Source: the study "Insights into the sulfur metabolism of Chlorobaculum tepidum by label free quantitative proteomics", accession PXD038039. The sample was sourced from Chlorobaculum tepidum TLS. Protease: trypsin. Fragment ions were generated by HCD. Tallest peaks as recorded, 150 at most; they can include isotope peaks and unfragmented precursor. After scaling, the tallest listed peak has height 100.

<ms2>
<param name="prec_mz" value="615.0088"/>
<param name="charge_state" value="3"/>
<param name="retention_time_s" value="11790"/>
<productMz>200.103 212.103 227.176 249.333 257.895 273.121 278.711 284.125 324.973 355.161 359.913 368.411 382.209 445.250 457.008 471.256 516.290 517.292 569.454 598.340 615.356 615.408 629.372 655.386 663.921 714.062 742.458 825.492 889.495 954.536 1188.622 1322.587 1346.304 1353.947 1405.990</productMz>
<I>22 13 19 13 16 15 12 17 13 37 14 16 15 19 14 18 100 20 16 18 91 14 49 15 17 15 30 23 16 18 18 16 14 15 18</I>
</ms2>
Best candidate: AAGATVIAGIEM[+15.9949]LIAQAAR (confidence 99%)
Mods: oxidation on M12
Molecular formula: C79H139N23O25S
Calculated mass: 1842.0033 Da
Mass error: +0.7 ppm
Backbone bonds with an ion: 9 of 18
From protein: Shikimate dehydrogenase (NADP(+)) (aroE, Q8KBH8)
Location: 249-267
Taxon: Chlorobaculum tepidum
Neutral mass: 1842.005 Da
Order taken from the database: A1-G3, A4-V6, I7-A8, G9-I10, Q16-R19
Peak identities:
200.103	b3
227.176	LI internal
445.250	y4
471.256	b6
516.290	y5
517.292	y5 isotope
629.372	y6
655.386	b8
742.458	y7
825.492	b10
889.495	y8
954.536	b11
1188.622	y11